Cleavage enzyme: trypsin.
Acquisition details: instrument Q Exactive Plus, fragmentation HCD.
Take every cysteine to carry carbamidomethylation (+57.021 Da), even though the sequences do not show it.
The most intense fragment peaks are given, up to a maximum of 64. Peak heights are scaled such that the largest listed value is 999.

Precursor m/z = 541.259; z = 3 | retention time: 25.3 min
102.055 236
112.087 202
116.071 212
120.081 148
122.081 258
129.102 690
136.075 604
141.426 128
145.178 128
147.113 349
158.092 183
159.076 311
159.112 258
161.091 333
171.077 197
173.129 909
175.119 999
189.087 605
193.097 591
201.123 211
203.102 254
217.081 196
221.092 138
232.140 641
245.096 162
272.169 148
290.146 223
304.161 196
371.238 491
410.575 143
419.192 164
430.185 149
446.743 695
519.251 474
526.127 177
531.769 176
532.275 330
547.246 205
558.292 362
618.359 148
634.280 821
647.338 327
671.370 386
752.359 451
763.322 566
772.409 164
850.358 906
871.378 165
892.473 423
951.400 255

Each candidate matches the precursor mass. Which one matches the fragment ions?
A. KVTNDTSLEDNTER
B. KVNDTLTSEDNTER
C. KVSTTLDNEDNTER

Answer B: KVNDTLTSEDNTER. The b and y ion matches total 6 for A, 9 for B and 5 for C.

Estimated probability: 99%
Annotated peaks: 102.06 (imm(E)) | 112.09 (imm(R-NH3)) | 158.09 (y1-NH3) | 175.12 (y1) | 304.16 (y2) | 519.25 (y4) | 558.29 (b5) | 634.28 (y5) | 671.37 (b6) | 763.32 (y6) | 850.36 (y7) | 951.40 (y8)